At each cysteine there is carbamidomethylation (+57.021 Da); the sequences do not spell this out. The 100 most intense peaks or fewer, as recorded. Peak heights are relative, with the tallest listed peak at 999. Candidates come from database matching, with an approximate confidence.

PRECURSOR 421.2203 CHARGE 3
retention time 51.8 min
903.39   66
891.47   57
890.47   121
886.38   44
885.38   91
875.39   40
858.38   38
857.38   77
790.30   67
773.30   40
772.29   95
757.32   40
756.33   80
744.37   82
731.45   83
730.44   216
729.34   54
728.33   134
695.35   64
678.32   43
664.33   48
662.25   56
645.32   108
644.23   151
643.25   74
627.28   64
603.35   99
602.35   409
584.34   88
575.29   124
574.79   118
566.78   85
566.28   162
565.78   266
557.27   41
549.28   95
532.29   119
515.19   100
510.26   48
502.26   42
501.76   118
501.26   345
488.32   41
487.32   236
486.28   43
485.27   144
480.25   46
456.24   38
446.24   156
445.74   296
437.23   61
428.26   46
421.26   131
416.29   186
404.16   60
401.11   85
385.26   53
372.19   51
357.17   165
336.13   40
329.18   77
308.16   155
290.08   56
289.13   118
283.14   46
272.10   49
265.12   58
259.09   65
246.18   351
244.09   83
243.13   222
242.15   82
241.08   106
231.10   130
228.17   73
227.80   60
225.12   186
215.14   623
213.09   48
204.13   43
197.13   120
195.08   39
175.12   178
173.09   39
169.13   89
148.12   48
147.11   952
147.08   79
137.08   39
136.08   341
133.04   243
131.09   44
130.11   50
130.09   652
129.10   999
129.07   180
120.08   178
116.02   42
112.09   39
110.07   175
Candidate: LEECKDAGLVK - very strong
Mods: only the fixed ones | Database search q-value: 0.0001 | Observed mass: 1260.639 Da
Annotated peaks:
y1 +K	147.11
y2 +V	246.18
y4 +GL	416.29
y5 +A	487.32
y6 +D	602.35
y7 +K	730.44
y8 +C	890.47
y8^2+	445.74
y9^2+ +E	510.26
y10^2+ +E	574.79
b2 +LE	243.13
b8	903.39
y1-H2O	129.10
y1-NH3	130.09
y2-H2O	228.17
y6-H2O	584.34
y8-NH3^2+	437.23
y9-H2O^2+	501.26
y10-H2O^2+	565.78
b2-H2O	225.12
b6-H2O	757.32
b8-H2O	885.38
a2	215.14
a8	875.39
int. AG	129.07
int. EE-CO	231.10
int. EE-H2O	241.08
int. AGL	242.15
int. DAG	244.09
int. EE	259.09
int. CK	289.13
int. EC	290.08
int. DAGL	357.17
int. KDAG	372.19
int. CKD	404.16
C(cam) immonium	133.04
y1-H2O 13C	130.11
y1-NH3 13C	131.09
y1 13C	148.12
y8^2+ 13C	446.24
y5 13C	488.32
y9-H2O^2+ 13C	501.76
y9-H2O^2+ 13C2	502.26
y10-H2O^2+ 13C	566.28
y10-H2O^2+ 13C2	566.78
y10^2+ 13C	575.29
y6 13C	603.35
y7 13C	731.45
b8-H2O 13C	886.38
y8 13C	891.47

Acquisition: Sample from Mus musculus. The protease here was trypsin. Instrument: Orbitrap Exploris 480, HCD.